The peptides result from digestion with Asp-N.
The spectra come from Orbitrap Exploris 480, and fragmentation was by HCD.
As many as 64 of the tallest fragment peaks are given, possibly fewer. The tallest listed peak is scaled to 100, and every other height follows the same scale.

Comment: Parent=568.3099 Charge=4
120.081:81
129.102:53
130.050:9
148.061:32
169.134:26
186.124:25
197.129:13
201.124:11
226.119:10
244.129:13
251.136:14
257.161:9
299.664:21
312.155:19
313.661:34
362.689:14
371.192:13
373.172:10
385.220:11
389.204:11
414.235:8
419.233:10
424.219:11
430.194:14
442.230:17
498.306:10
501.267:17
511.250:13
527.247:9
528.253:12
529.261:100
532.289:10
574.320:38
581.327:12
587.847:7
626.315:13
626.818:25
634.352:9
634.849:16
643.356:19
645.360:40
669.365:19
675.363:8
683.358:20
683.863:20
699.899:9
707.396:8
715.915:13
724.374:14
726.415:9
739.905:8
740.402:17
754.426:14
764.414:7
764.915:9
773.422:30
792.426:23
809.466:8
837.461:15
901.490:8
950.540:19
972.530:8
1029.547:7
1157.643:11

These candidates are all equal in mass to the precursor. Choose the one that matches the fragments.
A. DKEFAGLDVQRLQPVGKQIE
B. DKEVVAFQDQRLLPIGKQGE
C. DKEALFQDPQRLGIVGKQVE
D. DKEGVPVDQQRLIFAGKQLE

Best fit: D

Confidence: firm
Explained peaks: 120.081 (imm. F), 130.050 (y1-H2O), 148.061 (y1), 169.134 (int(VP-CO)), 186.124 (int(GK)), 197.129 (int(VP)), 226.119 (b2-H2O), 244.129 (b2), 257.161 (int(KQ)), 312.155 (int(PVD)), 313.661 (b6^2), 371.192 (y3-H2O), 373.172 (b3), 385.220 (int(AGKQ)), 389.204 (y3), 414.235 (int(KEGV)), 430.194 (b4), 501.267 (a5), 511.250 (b5-H2O), 528.253 (int(DQQR)), 529.261 (b5), 574.320 (y5), 581.327 (y15^3), 587.847 (y10^2), 626.315 (b6), 626.818 (b11^2), 645.360 (y6), 683.358 (b12^2), 683.863 (b12^2 iso1), 707.396 (y12-NH3^2), 715.915 (y12^2), 724.374 (int(PVDQQR)), 739.905 (b13^2), 764.414 (y13-H2O^2), 764.915 (y13-NH3^2), 773.422 (y13^2), 792.426 (y7)